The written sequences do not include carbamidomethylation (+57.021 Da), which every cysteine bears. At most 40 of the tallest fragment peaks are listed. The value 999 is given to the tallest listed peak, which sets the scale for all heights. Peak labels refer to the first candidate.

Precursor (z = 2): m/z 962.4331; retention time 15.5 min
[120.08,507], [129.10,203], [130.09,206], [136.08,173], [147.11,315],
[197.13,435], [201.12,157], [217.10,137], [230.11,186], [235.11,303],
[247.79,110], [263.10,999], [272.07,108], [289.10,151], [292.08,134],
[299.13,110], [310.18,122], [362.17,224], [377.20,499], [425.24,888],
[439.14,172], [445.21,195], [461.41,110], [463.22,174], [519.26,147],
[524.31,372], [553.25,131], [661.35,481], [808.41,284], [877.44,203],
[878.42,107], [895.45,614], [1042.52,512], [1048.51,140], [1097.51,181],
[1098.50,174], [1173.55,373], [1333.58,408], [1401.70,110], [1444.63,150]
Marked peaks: 120.08 [Imm-F] | 129.10 [y1-18] | 130.09 [y1-17] | 147.11 [y1] | 201.12 [int(VT)] | 230.11 [int(TQ)] | 235.11 [a2] | 263.10 [b2] | 289.10 [int(QC)] | 292.08 [int(CM)] | 362.17 [b3] | 377.20 [y3] | 439.14 [int(CMF)] | 445.21 [b4-18] | 463.22 [b4] | 661.35 [y6] | 808.41 [y7] | 877.44 [y8-18] | 878.42 [y8-17] | 895.45 [y8] | 1042.52 [y9] | 1173.55 [y10] | 1333.58 [y11] | 1444.63 [y12-17]
Top hit: FDVTQCMFSFGNITEK 0.99
PTMs: only the fixed ones; Calculated monoisotopic mass: 1922.8543 Da; Mass error: -1.4 ppm; Intensity explained: 69%; Bond coverage: 11 of 15; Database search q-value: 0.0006; Neutral mass: 1922.852 Da; Stretches of unproven order: F1-D2, G11-I13, T14-E15

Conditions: Protein cleavage by trypsin. Spectra were acquired on Orbitrap Fusion Lumos.